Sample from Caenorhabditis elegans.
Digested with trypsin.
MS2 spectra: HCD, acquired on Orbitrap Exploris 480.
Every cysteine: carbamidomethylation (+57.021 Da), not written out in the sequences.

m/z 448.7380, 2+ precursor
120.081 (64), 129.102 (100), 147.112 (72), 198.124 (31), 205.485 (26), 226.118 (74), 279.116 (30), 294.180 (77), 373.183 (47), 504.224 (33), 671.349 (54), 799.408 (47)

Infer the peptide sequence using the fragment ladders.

The precursor ion (m/z 448.7380, charge 2+) has a neutral mass of 895.461 Da.

We read the y series from the C-terminus, starting from water plus a proton (19.018):
y1 147.112: +128.094 = K
y2 294.180: +147.068 = F
y? 671.349: +377.169 = a gap, not read here
y? 799.408: +128.059 = Q
From the final y ion to the full peptide (MH+): 97.06 = P

b series, N-terminal residue first, counted from a proton (1.007):
b2 226.118: +225.111 = a gap that fits P + Q (order open)
b3 373.183: +147.065 = F
b4 504.224: +131.041 = M
Delta mass, final b ion to full peptide (MH+ minus water): 374.23 = a gap, not read here

Joining the ladders at b 504.224 and y 294.180: 99.07 = V

The assignment is PQFMVFK, and calculation gives its mass as 895.463 Da.

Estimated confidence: confident
Assigned peaks: 120.081 = F immonium, 129.102 = y1-H2O, 147.112 = y1, 198.124 = a2, 226.118 = b2, 279.116 = internal FM, 294.180 = y2, 373.183 = b3, 504.224 = b4, 671.349 = y5, 799.408 = y6